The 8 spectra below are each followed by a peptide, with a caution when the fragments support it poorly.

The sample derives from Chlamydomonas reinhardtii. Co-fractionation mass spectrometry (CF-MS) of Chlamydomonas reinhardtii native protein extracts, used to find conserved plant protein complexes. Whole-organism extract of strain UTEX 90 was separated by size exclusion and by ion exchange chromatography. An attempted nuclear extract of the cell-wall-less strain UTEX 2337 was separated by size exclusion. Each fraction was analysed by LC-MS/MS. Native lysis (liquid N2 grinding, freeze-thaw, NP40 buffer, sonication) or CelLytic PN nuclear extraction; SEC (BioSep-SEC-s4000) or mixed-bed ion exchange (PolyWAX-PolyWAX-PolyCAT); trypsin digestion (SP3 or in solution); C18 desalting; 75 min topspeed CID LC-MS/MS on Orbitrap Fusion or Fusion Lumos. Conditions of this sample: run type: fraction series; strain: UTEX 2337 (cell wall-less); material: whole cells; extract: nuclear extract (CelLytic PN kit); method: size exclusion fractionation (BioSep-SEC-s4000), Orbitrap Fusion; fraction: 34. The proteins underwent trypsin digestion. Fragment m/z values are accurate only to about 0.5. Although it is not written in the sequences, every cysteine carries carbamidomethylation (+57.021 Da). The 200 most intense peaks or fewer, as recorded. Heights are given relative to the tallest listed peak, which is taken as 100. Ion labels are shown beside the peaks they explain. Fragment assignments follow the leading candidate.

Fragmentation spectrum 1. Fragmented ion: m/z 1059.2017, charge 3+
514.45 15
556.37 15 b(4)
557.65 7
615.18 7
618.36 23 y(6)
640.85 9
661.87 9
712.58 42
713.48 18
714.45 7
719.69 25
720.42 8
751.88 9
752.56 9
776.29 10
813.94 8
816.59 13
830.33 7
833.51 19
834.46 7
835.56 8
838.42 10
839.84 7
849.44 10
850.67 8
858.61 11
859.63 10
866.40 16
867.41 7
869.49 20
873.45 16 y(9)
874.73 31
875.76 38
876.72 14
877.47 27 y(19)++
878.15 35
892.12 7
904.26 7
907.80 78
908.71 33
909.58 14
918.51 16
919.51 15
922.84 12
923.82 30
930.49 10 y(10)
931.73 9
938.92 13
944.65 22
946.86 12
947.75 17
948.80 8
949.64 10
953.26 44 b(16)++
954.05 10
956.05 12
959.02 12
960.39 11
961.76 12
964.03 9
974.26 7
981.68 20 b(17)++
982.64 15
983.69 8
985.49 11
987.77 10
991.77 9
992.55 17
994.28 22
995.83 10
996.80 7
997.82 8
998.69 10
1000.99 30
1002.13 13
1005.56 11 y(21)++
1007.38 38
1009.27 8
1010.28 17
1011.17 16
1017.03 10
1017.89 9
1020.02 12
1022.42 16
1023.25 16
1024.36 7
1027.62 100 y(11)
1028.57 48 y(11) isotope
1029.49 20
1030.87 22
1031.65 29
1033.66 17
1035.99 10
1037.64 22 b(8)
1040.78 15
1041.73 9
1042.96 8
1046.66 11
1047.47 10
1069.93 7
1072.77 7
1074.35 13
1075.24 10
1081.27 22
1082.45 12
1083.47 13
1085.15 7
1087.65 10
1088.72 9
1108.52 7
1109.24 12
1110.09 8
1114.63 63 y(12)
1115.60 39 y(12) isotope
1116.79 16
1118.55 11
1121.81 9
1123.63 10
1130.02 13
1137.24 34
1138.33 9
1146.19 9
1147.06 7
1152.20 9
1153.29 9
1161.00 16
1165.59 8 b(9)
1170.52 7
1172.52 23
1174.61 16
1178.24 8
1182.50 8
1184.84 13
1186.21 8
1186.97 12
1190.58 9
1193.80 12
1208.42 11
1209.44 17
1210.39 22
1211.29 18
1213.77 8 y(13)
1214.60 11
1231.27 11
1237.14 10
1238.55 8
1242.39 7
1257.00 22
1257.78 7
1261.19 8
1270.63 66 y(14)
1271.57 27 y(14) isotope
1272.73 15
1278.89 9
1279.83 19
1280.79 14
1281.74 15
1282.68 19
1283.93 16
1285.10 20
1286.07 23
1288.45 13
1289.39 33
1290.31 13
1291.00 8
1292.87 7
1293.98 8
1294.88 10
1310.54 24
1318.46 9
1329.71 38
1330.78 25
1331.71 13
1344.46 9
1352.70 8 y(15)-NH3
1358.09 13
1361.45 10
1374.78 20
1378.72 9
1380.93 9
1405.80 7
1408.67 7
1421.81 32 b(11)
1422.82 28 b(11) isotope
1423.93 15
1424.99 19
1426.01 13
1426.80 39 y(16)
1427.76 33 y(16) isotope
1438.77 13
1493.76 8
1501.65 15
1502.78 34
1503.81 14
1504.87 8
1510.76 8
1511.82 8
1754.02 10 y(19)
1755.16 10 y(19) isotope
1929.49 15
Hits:
1. WIKQPQQQQQQPMVGVGVSPGPGTPTGTSR selected as M+1 (prob. 0.85)

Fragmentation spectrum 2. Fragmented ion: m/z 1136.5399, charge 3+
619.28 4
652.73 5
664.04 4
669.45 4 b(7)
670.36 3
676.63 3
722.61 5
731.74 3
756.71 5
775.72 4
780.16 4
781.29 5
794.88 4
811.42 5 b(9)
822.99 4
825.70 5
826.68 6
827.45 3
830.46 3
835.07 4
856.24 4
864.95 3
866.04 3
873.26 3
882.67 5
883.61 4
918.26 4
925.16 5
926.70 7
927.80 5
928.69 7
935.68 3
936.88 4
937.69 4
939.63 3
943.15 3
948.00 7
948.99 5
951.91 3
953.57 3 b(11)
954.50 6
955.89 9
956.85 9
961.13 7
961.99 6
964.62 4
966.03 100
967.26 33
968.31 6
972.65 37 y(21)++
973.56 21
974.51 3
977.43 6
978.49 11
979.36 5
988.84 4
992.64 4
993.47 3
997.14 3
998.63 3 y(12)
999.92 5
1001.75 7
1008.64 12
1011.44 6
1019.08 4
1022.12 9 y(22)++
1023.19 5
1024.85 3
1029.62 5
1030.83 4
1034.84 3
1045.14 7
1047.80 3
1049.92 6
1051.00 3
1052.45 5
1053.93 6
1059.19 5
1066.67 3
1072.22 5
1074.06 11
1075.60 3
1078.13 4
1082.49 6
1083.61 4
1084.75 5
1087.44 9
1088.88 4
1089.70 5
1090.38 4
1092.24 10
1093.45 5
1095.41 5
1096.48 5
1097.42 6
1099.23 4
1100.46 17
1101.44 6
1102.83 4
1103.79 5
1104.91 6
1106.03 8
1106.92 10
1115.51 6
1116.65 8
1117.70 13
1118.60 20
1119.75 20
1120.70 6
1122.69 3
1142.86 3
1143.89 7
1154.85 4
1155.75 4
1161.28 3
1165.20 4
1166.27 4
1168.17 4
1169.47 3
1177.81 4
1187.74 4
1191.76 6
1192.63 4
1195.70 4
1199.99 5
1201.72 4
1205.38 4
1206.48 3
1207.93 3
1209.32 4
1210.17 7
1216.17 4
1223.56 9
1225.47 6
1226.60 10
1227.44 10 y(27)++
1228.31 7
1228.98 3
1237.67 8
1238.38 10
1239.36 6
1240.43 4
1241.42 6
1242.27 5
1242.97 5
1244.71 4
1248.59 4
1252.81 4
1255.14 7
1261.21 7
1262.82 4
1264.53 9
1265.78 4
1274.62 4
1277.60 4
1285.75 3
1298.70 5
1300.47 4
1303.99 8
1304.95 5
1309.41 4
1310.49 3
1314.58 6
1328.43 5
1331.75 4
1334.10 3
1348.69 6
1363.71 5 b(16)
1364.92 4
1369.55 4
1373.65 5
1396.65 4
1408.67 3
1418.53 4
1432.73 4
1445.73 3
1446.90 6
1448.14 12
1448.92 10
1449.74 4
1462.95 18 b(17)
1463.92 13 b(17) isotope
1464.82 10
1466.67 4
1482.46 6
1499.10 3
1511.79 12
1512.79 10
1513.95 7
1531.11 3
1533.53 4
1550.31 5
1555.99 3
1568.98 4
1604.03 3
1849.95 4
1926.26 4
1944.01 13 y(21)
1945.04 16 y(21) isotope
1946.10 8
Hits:
1. AKQQAAAAAAAANGPAVPADDSDDDDAGGAAGAVVGLR selected as M+2 (prob. 0.35)
2. AKQQAAAAAAAAN(+0.98)GPAVPADDSDDDDAGGAAGAVVGLR selected as M+1 (prob. 0.25)
The extra dalton could be deamidation or an isotope peak.

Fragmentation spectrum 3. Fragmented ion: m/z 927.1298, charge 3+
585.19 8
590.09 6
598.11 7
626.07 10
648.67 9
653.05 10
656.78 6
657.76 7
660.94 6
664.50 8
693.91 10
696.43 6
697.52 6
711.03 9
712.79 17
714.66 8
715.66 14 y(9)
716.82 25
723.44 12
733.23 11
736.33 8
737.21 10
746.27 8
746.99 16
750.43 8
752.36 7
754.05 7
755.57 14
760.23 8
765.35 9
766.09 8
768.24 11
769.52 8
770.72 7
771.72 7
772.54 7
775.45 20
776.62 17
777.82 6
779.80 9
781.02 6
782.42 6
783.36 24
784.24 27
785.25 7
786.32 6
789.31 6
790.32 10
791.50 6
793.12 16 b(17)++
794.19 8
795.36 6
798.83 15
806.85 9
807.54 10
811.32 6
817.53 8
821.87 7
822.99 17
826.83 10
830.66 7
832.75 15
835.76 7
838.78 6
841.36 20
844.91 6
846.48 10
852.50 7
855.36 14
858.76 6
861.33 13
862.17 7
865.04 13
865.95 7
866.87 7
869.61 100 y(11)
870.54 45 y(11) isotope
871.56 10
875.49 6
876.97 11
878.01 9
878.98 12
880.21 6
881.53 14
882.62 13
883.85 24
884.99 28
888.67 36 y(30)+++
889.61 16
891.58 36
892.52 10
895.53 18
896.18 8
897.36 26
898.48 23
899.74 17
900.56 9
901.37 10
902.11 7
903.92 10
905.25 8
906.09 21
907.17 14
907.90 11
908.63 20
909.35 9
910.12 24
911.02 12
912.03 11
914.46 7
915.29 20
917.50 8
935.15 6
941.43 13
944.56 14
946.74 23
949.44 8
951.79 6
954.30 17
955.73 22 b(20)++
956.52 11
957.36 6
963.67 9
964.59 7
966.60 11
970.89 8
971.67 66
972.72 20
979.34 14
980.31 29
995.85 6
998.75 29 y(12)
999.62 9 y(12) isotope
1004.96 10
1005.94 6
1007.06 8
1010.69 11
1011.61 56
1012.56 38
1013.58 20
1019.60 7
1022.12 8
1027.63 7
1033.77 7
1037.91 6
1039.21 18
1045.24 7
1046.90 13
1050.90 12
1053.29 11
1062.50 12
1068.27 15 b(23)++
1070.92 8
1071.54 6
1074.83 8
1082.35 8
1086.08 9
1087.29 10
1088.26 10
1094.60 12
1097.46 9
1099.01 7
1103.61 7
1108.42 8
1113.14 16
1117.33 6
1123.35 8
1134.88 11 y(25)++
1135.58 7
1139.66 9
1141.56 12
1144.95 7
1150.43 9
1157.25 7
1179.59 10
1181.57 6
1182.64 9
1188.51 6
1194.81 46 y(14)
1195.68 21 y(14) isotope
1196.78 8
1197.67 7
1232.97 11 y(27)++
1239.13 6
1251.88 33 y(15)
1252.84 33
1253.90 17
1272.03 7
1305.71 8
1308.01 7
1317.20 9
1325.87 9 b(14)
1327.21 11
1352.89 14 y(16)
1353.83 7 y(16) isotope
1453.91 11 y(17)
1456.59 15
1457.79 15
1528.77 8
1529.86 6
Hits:
1. DAAGPVKEEGKDGATTGPVEPGAAAAAAAAK selected as M+1 (prob. 0.90)

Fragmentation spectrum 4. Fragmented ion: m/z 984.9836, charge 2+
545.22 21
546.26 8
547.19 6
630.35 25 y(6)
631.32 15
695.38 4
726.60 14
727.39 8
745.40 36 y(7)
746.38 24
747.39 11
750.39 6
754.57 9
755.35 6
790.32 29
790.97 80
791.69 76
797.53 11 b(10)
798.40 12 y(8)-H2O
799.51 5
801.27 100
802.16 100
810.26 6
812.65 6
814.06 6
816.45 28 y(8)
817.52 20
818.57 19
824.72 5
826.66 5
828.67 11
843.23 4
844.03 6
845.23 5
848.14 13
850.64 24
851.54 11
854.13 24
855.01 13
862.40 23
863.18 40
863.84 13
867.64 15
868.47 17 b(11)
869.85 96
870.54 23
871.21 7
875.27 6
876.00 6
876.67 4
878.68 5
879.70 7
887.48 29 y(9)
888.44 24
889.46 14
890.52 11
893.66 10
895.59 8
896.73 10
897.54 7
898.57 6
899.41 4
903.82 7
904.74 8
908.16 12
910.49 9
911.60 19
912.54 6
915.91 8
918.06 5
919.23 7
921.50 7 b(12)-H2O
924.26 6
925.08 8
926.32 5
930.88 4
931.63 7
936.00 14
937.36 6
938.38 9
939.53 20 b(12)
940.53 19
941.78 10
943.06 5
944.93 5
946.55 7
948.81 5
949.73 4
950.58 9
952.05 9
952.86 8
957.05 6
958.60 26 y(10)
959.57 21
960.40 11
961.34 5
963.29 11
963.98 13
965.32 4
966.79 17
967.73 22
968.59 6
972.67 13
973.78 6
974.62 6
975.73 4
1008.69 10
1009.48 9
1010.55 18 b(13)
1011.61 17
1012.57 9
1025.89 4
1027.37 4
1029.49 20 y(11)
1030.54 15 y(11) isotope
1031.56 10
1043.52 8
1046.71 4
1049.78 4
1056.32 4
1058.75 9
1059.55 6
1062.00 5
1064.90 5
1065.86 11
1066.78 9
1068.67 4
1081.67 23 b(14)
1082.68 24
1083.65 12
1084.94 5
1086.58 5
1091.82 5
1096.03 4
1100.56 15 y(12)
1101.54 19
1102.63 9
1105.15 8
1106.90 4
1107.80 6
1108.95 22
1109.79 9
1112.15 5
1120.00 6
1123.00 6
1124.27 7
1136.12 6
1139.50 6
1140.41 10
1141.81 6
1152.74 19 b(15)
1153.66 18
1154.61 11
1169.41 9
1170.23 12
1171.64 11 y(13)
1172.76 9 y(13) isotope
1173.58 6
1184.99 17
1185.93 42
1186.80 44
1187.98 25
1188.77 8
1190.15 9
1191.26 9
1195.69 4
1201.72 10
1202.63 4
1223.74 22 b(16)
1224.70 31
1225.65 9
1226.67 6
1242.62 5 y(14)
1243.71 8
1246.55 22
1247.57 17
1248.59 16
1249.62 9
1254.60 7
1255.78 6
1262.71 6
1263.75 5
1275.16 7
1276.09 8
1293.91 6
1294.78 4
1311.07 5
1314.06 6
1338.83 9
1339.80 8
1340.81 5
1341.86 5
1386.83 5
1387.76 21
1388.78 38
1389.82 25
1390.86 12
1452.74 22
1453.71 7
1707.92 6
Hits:
1. LAAAAAADAAAAAAAADPEAADK selected as M+1 (prob. 0.90)

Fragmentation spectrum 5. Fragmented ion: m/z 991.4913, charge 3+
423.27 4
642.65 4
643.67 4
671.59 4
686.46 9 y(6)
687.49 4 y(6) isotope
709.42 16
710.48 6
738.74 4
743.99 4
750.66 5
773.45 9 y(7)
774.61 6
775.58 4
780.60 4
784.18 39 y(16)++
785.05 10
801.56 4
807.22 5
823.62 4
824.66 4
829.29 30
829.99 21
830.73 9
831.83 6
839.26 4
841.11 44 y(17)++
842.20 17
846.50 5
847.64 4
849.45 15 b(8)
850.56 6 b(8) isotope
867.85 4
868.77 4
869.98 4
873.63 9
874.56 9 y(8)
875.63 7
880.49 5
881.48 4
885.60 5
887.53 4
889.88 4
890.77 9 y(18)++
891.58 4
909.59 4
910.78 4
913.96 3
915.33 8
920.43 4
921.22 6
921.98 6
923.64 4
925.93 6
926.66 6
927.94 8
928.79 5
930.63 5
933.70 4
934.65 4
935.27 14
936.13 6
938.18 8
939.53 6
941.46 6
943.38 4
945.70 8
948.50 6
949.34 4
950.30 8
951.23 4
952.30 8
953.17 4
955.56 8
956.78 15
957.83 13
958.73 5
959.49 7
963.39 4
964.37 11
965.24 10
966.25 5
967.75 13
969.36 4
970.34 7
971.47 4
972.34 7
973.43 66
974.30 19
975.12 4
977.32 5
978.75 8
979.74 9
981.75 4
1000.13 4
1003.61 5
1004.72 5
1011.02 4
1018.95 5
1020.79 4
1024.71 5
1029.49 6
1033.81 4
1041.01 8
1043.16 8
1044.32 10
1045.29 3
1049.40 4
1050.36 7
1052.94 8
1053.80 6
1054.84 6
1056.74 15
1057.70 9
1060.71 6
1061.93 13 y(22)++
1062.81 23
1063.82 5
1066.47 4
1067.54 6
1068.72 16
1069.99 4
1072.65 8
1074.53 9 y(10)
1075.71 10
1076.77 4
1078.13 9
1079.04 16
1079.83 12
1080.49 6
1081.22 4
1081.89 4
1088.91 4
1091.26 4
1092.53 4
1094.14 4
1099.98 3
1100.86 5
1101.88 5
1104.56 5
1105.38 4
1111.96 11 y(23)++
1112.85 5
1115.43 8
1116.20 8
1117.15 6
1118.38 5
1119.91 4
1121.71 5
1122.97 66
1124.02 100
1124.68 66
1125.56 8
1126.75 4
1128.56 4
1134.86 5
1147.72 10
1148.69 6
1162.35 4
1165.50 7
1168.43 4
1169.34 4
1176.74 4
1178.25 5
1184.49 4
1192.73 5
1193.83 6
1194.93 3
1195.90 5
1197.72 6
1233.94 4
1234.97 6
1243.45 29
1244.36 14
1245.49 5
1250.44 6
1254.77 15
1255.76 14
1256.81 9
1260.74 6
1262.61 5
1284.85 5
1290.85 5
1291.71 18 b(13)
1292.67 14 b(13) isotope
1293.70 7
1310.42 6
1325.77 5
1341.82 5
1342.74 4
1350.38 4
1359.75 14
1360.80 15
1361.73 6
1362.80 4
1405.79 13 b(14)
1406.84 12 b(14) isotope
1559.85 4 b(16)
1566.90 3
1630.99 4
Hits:
1. YGGMDILVSNAAVNPGAGPLAETSPDVIDK selected as M+1 (prob. 0.85)

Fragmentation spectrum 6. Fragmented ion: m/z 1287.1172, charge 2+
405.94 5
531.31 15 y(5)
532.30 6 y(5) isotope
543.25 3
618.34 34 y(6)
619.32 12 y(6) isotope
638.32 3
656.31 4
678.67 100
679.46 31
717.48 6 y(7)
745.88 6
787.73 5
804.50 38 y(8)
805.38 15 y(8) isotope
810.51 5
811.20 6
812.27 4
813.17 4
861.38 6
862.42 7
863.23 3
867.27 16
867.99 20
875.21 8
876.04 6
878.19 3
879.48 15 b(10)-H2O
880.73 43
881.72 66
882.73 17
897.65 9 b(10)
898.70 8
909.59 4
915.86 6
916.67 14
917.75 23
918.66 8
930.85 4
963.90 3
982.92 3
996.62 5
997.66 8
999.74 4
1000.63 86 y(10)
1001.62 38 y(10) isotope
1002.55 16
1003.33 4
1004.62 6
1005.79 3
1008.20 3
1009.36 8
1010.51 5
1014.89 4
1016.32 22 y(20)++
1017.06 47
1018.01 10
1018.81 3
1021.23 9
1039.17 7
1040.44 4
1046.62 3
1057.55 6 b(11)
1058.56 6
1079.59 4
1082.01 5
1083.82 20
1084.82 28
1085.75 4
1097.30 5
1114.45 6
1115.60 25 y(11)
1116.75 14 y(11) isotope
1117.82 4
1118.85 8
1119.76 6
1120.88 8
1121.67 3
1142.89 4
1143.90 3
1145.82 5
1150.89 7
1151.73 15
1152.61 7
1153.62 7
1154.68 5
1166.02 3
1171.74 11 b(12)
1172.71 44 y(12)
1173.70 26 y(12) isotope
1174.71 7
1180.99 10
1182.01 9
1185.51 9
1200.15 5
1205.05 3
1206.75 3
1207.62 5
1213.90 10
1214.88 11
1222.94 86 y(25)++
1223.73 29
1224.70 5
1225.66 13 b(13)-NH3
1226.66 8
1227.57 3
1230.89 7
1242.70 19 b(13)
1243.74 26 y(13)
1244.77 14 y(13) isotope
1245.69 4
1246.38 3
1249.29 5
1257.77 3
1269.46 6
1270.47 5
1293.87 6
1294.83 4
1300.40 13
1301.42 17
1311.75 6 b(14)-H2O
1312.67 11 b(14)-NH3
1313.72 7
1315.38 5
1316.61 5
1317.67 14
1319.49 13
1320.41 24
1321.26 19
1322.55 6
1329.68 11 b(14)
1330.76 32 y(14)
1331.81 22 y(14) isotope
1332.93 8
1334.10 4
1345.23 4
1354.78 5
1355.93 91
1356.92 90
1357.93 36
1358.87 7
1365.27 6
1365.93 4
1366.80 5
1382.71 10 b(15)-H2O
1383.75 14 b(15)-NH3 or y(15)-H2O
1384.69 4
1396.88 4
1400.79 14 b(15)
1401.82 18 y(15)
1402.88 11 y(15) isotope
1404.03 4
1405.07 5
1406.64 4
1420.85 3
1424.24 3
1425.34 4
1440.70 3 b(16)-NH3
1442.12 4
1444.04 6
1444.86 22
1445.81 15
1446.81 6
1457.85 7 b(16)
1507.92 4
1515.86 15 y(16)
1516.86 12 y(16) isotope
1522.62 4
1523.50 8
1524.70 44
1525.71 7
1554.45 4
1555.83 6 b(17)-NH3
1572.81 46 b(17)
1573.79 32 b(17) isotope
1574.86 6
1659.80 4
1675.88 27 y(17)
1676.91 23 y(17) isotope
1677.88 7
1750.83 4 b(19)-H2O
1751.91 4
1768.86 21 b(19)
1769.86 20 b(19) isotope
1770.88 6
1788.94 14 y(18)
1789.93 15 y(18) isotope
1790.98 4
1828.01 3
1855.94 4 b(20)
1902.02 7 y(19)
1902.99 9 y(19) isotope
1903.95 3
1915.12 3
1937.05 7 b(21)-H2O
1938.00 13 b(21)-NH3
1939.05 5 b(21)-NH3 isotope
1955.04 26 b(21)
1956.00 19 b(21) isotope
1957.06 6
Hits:
1. GAPGSTAELLCNASAGDPVSVSPVMGK selected as M+1 (prob. 0.99)

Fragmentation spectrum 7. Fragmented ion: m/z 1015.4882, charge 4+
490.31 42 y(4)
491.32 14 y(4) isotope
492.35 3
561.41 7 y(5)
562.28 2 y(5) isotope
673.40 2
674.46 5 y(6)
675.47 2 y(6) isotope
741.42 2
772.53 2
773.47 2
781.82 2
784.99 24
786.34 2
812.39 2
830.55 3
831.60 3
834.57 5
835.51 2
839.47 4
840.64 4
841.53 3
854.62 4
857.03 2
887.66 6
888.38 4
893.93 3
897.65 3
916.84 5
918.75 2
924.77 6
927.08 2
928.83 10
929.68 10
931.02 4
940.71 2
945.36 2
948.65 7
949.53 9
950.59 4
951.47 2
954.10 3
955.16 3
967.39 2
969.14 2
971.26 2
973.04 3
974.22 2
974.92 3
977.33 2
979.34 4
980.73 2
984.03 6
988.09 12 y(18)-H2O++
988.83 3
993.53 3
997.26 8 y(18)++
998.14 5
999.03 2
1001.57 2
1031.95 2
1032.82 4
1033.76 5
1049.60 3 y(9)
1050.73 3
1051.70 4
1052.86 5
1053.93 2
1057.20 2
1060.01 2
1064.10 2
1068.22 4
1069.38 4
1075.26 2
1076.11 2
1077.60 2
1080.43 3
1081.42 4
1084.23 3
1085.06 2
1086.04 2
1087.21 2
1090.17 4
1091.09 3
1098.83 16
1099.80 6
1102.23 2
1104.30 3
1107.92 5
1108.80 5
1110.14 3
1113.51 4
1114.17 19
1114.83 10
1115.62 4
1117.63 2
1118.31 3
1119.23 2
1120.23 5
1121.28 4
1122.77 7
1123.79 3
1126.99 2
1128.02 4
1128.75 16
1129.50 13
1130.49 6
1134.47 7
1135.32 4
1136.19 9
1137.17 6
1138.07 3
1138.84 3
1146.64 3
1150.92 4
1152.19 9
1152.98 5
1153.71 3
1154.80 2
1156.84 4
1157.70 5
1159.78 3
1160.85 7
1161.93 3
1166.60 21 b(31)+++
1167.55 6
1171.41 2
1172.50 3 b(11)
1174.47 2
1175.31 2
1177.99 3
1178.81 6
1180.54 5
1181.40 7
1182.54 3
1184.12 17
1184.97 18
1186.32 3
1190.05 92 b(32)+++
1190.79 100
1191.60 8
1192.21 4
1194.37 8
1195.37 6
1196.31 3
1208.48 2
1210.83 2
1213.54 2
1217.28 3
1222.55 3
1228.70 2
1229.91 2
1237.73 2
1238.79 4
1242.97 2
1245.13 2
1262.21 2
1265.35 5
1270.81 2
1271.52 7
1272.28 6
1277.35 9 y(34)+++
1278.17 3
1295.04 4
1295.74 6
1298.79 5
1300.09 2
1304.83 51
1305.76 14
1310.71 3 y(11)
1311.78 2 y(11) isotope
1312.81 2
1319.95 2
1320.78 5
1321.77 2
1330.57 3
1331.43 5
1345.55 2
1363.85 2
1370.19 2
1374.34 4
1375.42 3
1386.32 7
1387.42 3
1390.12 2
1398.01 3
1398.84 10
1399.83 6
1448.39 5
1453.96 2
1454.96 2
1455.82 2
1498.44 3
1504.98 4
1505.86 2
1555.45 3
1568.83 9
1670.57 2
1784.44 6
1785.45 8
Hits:
1. DIPTFVVGVN(+0.98)EGDYKHEYPIISNASCTTNCLAPFVK selected as M+2 (prob. 0.40)
2. DIPTFVVGVNEGDYKHEYPIISNASCTTNCLAPFVK selected as M+3 (prob. 0.20)
3. DIPTFVVGVNEGDYKHEYPIISN(+0.98)ASCTTNCLAPFVK selected as M+2 (prob. 0.20)
4. DIPTFVVGVNEGDYKHEYPIISNASCTTN(+0.98)CLAPFVK selected as M+2 (prob. 0.05)
The extra dalton could be deamidation or an isotope peak.

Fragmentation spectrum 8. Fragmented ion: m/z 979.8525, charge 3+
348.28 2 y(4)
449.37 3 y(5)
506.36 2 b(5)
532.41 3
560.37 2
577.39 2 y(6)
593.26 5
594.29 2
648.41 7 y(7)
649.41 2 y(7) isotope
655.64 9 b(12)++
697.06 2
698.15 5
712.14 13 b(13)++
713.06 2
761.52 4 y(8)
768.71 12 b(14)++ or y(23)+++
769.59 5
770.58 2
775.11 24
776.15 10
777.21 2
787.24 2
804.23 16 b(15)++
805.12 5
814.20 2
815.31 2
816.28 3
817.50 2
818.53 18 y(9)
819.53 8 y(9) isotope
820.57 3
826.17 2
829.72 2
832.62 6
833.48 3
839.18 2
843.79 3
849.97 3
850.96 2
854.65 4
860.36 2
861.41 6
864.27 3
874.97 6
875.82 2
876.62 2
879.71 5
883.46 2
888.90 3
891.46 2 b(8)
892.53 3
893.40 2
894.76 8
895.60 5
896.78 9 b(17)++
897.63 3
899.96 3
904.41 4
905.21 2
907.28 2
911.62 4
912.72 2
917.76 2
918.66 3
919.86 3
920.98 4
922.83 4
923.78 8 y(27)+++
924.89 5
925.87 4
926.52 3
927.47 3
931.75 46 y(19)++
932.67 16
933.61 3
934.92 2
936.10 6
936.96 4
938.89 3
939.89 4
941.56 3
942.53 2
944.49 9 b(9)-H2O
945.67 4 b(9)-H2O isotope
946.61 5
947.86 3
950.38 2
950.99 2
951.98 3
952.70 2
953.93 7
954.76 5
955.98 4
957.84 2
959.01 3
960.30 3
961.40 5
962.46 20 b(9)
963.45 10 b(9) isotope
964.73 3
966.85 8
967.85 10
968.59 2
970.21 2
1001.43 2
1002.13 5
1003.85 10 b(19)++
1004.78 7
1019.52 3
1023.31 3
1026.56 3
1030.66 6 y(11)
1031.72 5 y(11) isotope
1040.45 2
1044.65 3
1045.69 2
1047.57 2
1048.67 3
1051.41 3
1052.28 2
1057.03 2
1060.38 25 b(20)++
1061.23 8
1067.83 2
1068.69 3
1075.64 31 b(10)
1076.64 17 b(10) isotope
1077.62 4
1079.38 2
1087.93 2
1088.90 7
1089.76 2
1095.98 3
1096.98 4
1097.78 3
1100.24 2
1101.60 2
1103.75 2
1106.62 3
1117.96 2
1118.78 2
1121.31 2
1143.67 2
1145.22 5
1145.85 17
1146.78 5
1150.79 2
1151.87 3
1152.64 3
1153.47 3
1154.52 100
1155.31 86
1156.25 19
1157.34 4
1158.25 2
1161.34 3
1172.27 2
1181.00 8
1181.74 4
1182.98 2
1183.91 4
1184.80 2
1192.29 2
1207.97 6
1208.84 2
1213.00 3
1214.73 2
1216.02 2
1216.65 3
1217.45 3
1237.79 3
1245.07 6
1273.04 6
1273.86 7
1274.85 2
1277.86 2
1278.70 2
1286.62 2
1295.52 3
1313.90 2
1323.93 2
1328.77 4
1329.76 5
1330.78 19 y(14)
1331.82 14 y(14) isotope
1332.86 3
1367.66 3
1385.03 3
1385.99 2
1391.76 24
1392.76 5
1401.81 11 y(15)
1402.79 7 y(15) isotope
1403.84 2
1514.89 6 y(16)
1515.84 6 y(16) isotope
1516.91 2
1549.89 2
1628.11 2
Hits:
1. APSHIQEQAIPHLLAGQDVIGLAQTGSGK selected as M+1 (prob. 0.95)